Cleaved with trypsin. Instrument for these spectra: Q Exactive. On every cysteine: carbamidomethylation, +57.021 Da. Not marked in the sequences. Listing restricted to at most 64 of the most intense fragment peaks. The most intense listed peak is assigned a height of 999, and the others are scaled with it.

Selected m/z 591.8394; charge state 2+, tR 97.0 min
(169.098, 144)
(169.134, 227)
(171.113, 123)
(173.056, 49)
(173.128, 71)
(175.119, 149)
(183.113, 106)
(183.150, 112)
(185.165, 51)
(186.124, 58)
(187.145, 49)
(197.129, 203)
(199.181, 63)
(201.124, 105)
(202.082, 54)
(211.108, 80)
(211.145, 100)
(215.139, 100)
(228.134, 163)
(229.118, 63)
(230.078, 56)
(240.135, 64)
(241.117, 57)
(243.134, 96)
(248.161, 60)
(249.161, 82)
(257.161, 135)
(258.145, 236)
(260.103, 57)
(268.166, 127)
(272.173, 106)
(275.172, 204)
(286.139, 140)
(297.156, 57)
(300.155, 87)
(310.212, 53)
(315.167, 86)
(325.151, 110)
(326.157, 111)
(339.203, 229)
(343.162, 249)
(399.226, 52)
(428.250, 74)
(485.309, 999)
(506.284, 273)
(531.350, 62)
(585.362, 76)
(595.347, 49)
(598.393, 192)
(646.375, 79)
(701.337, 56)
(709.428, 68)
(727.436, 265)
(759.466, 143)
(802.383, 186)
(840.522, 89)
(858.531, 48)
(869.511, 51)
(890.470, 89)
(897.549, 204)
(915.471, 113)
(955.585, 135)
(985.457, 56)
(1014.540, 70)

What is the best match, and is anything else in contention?
GDLGIEIPIQK
Match probability: 0.99

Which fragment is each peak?
b2	173.056
y2-H2O	257.161
a3	258.145
y2	275.172
b3	286.139
int GIE	300.155
a4	315.167
b4-H2O	325.151
int PIQ	339.203
b4	343.162
int DLGI	399.226
y4	485.309
y5	598.393
y6-H2O	709.428
y6	727.436
y7	840.522
y8	897.549

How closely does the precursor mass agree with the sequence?
theoretical_mz=591.8401; error=-1.1 ppm.

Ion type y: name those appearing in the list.
y2, y4, y5, y6, y7 and y8.

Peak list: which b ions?
b2, b3 and b4.

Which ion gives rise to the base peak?
m/z 485.309 is y4: the last 4 residues (PIQK), charge 1+.